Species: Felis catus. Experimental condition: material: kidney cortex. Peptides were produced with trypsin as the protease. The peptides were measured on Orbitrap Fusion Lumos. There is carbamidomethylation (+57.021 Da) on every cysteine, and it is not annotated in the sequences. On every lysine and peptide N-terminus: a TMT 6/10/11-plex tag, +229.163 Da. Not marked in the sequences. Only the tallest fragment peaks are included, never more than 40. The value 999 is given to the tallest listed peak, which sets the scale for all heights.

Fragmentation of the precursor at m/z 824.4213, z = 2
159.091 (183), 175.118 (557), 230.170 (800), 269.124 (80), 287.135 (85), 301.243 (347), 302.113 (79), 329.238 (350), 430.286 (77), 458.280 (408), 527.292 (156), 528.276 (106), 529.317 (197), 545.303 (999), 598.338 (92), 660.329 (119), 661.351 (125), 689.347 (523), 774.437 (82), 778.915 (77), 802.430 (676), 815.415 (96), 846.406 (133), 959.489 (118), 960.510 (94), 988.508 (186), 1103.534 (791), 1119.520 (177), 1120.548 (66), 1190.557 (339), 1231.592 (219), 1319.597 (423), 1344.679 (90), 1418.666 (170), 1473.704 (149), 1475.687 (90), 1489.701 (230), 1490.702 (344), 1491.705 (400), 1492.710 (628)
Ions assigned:
* 159.091 = immonium W
* 175.118 = y1
* 230.170 = intact tag
* 287.135 = y2-NH3
* 301.243 = a1
* 302.113 = int WD
* 329.238 = b1
* 430.286 = a2
* 458.280 = b2
* 527.292 = y4-H2O
* 528.276 = y4-NH3
* 529.317 = b3
* 545.303 = y4
* 660.329 = y5
* 661.351 = a4
* 689.347 = b4
* 774.437 = a5
* 802.430 = b5
* 815.415 = precursor-H2O^2+
* 846.406 = y6
* 959.489 = y7
* 960.510 = a6
* 988.508 = b6
* 1103.534 = b7
* 1119.520 = y8
* 1190.557 = y9
* 1231.592 = b8
* 1319.597 = y10
* 1344.679 = b9
Candidate: VEACLWDQLER
Assignment confidence: secure
Share of listed intensity explained: 79%
Bonds covered: 10 of 10
Source protein: Gamma-interferon-inducible lysosomal thiol reductase (IFI30, A0ABI8AEH2)
Residues: 127-137
Species: Felis catus
Neutral mass: 1646.828 Da
Order not shown by the fragments: none